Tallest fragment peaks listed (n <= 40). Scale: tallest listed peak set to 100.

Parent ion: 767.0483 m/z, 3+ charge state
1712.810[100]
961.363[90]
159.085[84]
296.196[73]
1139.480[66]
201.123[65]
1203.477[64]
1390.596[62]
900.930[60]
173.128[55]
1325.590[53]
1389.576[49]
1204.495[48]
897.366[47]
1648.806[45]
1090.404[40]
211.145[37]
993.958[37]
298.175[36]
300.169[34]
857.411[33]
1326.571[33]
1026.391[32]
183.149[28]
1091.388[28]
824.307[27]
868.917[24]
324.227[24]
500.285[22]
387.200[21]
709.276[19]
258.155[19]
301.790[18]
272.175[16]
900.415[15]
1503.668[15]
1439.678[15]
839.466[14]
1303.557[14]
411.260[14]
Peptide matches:
#1 LSLWSPLLSVLEHDEEEM(ox)R | 99%
Modifications: oxidation on M18
Calculated mass: 2298.1202 Da
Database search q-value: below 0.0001
Source protein: Nucleotide exchange factor Fes1 domain-containing protein (SMACR_04417, A0A8S8ZNA8)
Protein's organism: Sordaria macrospora
Observed mass: 2298.123 Da
Peaks accounted for: 709.276 [y5+], 824.307 [y6+], 961.363 [y7+], 1090.404 [y8+], 1203.477 [y9+], 1389.576 [y11+], 1712.810 [y14+], 900.415 [y15++], 201.123 [b2+], 500.285 [b4+], 258.155 [y2-CH4SO+], 897.366 [y7-CH4SO+], 1325.590 [y11-CH4SO+], 1648.806 [y14-CH4SO+], 296.196 [b3-H2O+], 173.128 [a2+], 298.175 [internal SPL], 324.227 [internal PLL], 387.200 [internal SLW], 411.260 [internal SPLL]

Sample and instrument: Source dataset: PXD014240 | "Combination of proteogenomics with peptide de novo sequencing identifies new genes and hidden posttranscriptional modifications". In terms of species, the sample is from Sordaria macrospora. Sample conditions: strain: R19027 (wild type); genotype: wild type; genome: PRJNA391581; material: mycelium; time: 7 days; medium: BMM liquid medium; method: trypsin digestion, pH 8. Peptides were generated by digestion with trypsin.